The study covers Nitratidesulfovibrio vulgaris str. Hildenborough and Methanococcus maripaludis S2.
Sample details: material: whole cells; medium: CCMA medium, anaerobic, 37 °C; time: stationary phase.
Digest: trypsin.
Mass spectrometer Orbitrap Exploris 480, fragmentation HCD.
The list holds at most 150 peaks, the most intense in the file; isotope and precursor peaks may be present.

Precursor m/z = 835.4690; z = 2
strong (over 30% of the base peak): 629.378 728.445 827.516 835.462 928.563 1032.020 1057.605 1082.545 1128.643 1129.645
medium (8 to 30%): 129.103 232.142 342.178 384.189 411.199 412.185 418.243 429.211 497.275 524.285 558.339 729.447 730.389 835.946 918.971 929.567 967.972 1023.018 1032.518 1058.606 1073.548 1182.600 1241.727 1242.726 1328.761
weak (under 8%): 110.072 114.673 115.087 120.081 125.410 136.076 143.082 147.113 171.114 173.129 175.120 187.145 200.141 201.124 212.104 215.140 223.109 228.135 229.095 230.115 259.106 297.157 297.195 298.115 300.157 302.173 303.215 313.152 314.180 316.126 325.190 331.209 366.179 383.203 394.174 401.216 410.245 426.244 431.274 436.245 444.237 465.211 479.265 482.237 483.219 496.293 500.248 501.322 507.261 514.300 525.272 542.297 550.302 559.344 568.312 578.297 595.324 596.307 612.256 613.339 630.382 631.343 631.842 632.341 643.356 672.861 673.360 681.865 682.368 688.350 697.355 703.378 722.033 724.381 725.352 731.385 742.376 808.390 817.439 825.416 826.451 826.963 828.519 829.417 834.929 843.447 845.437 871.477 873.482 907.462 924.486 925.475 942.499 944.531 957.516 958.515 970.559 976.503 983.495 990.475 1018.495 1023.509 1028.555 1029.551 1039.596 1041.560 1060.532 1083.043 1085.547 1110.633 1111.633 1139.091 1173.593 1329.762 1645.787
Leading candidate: LGGNSLAETVVAGGIVGR
How sure: 99%
Monoisotopic mass: 1668.9159 Da
Precursor error: +4.5 ppm
Intensity explained: 52%
Bonds covered: 15 of 17
From protein: succinate dehydrogenase (fdrA, Q726C9)
Order not fixed by the main ion series: L1-G2, G14-I15
Fragment annotation:
| m/z | ion |
|---|---|
| 1128.64 | y12 |
| 1057.61 | y11 |
| 728.45 | y8 |
| 928.56 | y10 |
| 629.38 | y7 |
| 1129.65 | y12 isotope |
| 827.52 | y9 |
| 558.34 | y6 |
| 1241.73 | y13 |
| 1058.61 | y11 isotope |
| 929.57 | y10 isotope |
| 1328.76 | y14 |
| 729.45 | y8 isotope |
| 429.21 | b5 |
| 1242.73 | y13 isotope |
| 411.20 | b5-H2O |
| 412.19 | b5-NH3 |
| 232.14 | y2 |
| 342.18 | b4 |
| 524.29 | b6-H2O |
| 331.21 | y3 |
| 828.52 | y9 isotope |
| 596.31 | b7-NH3 |
| 514.30 | a6 |
| 525.27 | b6-NH3 |
| 1110.63 | y12-H2O |
| 630.38 | y7 isotope |
| 542.30 | b6 |
| 175.12 | y1 |
| 401.22 | a5 |
| 173.13 | int. SL-CO |
| 725.35 | b8-NH3 |
| 924.49 | b10-H2O |
| 1329.76 | y14 isotope |
| 826.96 | precursor-NH3^2+ |
| 201.12 | int. SL |
| 1039.60 | y11-H2O |
| 825.42 | b9-H2O |
| 613.34 | b7 |
| 501.32 | y5 |
| 742.38 | b8 |
| 559.34 | y6 isotope |
| 595.32 | b7-H2O |
| 171.11 | b2 |
| 228.14 | b3 |
| 316.13 | int. GGNS |
| 942.50 | b10 |
| 925.48 | b10-NH3 |
| 229.10 | int. GGN |
| 1041.56 | b11 |
| 259.11 | int. GNS |
| 1111.63 | y12-H2O isotope |
| 314.18 | y3-NH3 |
| 200.14 | a3 |
Probable second peptide in the scan: ALDIHLAHVYQTLANISPDGARK/3 at m/z 835.13, with y1 147.11, b3 300.16, y2 303.22, y4 431.27, b5 550.30, y6 643.36, y7 730.39, b8 871.48, y9 957.52, y10 1028.56